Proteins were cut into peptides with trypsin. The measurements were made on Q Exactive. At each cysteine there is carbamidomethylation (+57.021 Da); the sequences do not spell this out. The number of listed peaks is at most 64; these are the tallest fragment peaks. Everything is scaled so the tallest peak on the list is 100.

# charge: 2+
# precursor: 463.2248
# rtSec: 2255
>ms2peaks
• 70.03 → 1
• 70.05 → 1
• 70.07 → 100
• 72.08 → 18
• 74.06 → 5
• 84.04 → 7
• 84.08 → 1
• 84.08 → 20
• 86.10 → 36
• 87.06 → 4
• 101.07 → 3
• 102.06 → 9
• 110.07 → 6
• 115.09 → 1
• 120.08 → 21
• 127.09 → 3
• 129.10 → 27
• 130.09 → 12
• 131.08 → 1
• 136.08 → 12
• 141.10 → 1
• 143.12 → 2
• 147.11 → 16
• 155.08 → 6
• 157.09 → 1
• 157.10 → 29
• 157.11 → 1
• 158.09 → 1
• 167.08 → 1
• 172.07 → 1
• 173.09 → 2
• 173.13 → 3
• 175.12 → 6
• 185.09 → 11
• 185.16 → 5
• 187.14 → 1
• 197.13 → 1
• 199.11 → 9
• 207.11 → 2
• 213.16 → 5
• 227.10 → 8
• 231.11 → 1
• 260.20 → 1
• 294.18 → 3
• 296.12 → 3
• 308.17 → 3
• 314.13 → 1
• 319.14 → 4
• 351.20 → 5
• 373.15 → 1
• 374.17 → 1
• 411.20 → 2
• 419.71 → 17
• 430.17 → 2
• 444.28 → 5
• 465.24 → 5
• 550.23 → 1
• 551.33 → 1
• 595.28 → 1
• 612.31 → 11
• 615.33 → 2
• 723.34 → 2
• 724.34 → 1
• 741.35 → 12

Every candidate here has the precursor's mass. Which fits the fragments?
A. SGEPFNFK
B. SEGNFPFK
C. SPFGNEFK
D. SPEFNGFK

Pick D, SPEFNGFK. Tally of matched b and y ions: 3 for A, 3 for B, 5 for C and 9 for D.

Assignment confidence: very strong, 99%
Fragment matches:
m/z 147.11: y1+
m/z 294.18: y2+
m/z 351.20: y3+
m/z 465.24: y4+
m/z 612.31: y5+
m/z 741.35: y6+
m/z 419.71: y7++
m/z 185.09: b2+
m/z 314.13: b3+
m/z 129.10: y1-H2O+
m/z 130.09: y1-NH3+
m/z 595.28: y5-NH3+
m/z 723.34: y6-H2O+
m/z 411.20: y7-NH3++
m/z 167.08: b2-H2O+
m/z 296.12: b3-H2O+
m/z 157.10: a2+
m/z 172.07: int NG
m/z 199.11: int PE-CO
m/z 227.10: int PE
m/z 319.14: int FNG
m/z 374.17: int PEF
m/z 70.07: immonium P
m/z 84.04: immonium E-H2O
m/z 84.08: immonium K-NH3
m/z 87.06: immonium N
m/z 102.06: immonium E
m/z 120.08: immonium F